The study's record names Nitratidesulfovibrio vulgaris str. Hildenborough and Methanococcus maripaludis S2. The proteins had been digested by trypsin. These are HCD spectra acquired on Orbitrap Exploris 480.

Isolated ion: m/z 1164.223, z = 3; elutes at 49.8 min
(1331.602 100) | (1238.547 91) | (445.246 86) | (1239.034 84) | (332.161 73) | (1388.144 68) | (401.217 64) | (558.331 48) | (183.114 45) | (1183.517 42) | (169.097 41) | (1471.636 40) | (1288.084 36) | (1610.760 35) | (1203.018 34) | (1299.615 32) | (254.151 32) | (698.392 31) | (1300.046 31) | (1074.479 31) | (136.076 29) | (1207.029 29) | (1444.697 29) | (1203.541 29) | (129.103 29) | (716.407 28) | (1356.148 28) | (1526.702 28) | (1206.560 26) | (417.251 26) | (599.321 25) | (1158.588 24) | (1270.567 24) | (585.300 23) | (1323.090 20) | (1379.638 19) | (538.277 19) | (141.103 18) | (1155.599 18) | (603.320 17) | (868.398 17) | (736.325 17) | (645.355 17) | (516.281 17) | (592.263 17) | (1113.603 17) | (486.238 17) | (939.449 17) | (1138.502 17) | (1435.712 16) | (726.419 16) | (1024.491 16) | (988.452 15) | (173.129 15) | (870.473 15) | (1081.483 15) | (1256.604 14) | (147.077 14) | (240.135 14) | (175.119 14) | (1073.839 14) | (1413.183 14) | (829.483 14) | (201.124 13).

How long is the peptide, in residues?
Residue count: 32.

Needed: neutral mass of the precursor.
First m/z − 1.00728, then × 3: 3489.647 Da.

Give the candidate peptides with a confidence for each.
1) VTAPAYLISVAENDAIEYVSNSPM[Oxidation]ASENHPER [99%]

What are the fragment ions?
136.08 -> imm(Y) | 141.10 -> int AP-CO | 169.10 -> int AP | 173.13 -> a2 | 175.12 -> y1 | 183.11 -> b2-H2O | 201.12 -> b2 | 240.14 -> int APA | 254.15 -> b3-H2O | 332.16 -> int PAY | 401.22 -> y3 | 445.25 -> int PAYL | 538.28 -> y4 | 558.33 -> int PAYLI | 585.30 -> b6-H2O | 592.26 -> y10 2+ | 603.32 -> b6 | 698.39 -> b7-H2O | 716.41 -> b7 | 736.33 -> y13 2+ | 829.48 -> b8 | 868.40 -> y7 | 939.45 -> y8 | 988.45 -> y17 2+ | 1073.84 -> y29 3+ | 1081.48 -> y19 2+ | 1138.50 -> y20 2+ | 1183.52 -> y10 | 1203.02 -> y21 2+ | 1206.56 -> y11-CH4SO | 1238.55 -> y22 2+ | 1270.57 -> y11 | 1288.08 -> y23 2+ | 1323.09 -> y24-NH3 2+ | 1331.60 -> y24 2+ | 1356.15 -> y25-CH4SO 2+ | 1379.64 -> y25-NH3 2+ | 1388.14 -> y25 2+ | 1444.70 -> y26 2+ | 1471.64 -> y13